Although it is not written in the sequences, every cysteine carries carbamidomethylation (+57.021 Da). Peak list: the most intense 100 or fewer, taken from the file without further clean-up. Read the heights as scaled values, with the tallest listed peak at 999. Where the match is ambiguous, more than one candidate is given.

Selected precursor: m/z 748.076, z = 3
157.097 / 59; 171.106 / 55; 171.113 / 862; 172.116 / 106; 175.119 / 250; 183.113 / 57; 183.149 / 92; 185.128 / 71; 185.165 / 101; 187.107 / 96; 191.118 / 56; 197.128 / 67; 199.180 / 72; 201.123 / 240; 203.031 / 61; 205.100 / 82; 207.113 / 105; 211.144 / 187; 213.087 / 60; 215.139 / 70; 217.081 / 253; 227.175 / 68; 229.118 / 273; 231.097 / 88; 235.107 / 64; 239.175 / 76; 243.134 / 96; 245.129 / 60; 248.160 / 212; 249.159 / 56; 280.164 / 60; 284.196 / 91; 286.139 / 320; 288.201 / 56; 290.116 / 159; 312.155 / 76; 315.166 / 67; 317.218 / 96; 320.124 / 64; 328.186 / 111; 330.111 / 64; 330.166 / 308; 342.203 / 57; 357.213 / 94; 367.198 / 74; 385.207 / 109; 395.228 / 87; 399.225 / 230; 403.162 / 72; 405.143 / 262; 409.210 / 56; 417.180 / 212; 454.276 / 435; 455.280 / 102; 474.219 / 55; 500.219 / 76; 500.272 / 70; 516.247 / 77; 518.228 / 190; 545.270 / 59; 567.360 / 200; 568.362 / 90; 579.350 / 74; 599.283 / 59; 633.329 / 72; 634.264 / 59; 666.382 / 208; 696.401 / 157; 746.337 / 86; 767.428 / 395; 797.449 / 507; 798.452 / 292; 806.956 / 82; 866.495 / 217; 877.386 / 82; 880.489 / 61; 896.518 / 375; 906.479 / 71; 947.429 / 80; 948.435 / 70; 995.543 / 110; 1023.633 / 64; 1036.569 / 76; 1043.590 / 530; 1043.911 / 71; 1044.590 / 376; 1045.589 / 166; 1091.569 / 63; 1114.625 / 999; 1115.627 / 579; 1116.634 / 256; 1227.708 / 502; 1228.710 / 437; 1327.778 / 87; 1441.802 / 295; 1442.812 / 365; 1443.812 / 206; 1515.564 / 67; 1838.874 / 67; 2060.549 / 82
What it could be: {"AVLDTMGIDVIAFVTEIHGIK": "99%"}
Modifications: none | Formula: C102H168N24O30S | Share of listed intensity explained: 61% | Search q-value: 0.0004 | Source protein: Chorismate synthase (aroC, A3DDD8) | Location: 162-182 | Residues whose order the peaks leave open: A1-V2, M6-I8, D9-V10, G19-K21
Fragment ions: 171.113 is b2 | 172.116 is b2 iso1 | 284.196 is b3 | 286.139 is int(GID) | 290.116 is int(TMG) | 312.155 is int(LDT-H2O) | 317.218 is y3 | 328.186 is int(VLD) | 330.166 is int(LDT) | 385.207 is int(GIDV) | 399.225 is b4 | 405.143 is int(DTMG) | 417.180 is int(MGID) | 454.276 is y4 | 455.280 is y4 iso1 | 500.272 is b5 | 567.360 is y5 | 568.362 is y5 iso1 | 696.401 is y6 | 797.449 is y7 | 798.452 is y7 iso1 | 896.518 is y8 | 1036.569 is y19 2+ | 1043.590 is y9 | 1044.590 is y9 iso1 | 1045.589 is y9 iso2 | 1114.625 is y10 | 1115.627 is y10 iso1 | 1116.634 is y10 iso2 | 1227.708 is y11 | 1228.710 is y11 iso1 | 1441.802 is y13 | 1442.812 is y13 iso1 | 1443.812 is y13 iso2

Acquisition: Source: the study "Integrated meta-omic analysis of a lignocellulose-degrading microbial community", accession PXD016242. Recorded for this sample: organism: SEM1b microbial consortium (Ruminiclostridium thermocellum, Coprothermobacter proteolyticus, Methanothermobacter thermautotrophicus and others); material: cells from culture; medium: spruce cellulose medium; time: 13 h. The proteins underwent trypsin digestion. Instrument used: Q Exactive. Fragmentation used: HCD.